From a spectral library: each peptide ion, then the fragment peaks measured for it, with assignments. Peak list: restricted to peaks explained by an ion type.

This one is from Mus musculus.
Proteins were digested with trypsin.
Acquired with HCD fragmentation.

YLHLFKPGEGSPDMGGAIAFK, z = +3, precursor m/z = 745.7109
129.10 -> 999 = y1-H2O+
120.08 -> 634 = imm(F)
110.07 -> 585 = imm(H)
136.08 -> 439 = imm(Y)
147.11 -> 353 = y1+
130.09 -> 264 = y1-NH3+
251.15 -> 257 = internal LH
414.21 -> 239 = b3+
233.16 -> 208 = internal LF-CO
294.18 -> 163 = y2+
249.16 -> 154 = a2+
213.09 -> 125 = internal PD
223.16 -> 119 = internal LH-CO
365.22 -> 110 = y3+
794.42 -> 105 = y8+
261.16 -> 96 = internal LF
663.39 -> 91 = y7+
1006.50 -> 81 = y10+
102.06 -> 79 = imm(E)
104.05 -> 76 = imm(M)
185.09 -> 75 = internal SP
527.30 -> 73 = b4+
276.17 -> 66 = y2-H2O+
909.45 -> 60 = y9+
674.36 -> 60 = b5+
284.12 -> 59 = internal PGE
155.08 -> 59 = internal PG
428.18 -> 57 = internal PGEGS
396.20 -> 57 = b3-H2O+
529.21 -> 47 = internal PDMGGA
157.10 -> 47 = internal SP-CO
341.15 -> 46 = internal PGEG
167.08 -> 44 = internal SP-H2O
127.09 -> 43 = internal PG-CO
Est. probability: 0.99

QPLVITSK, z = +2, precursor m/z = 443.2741
448.28 -> 999 = y4+
234.14 -> 964 = y2+
335.19 -> 883 = y3+
208.11 -> 788 = b2-H2O+
129.10 -> 766 = y1-H2O+
420.26 -> 699 = b4-H2O+
147.11 -> 639 = y1+
185.17 -> 638 = internal LV-CO
434.27 -> 570 = parent-H2O++
130.09 -> 553 = y1-NH3+
209.09 -> 486 = b2-NH3+
533.34 -> 392 = b5-H2O+
216.13 -> 383 = y2-H2O+
547.35 -> 378 = y5+
660.43 -> 317 = y6+
321.19 -> 247 = b3-H2O+
213.16 -> 227 = internal LV
634.39 -> 186 = b6-H2O+
430.27 -> 155 = y4-H2O+
215.14 -> 70 = internal IT
217.12 -> 68 = y2-NH3+
197.13 -> 67 = internal IT-H2O
317.18 -> 59 = y3-H2O+
198.12 -> 55 = a2+
211.14 -> 54 = internal PL
721.42 -> 50 = b7-H2O+
326.24 -> 46 = internal LVI
379.25 -> 46 = y7++
739.44 -> 45 = b7+
183.15 -> 35 = internal PL-CO
Est. probability: 0.99

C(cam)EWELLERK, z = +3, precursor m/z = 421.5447
545.34 -> 999 = y4+
787.46 -> 721 = y6+
432.25 -> 683 = y3+
476.16 -> 573 = b3+
290.08 -> 507 = b2+
Est. probability: 0.98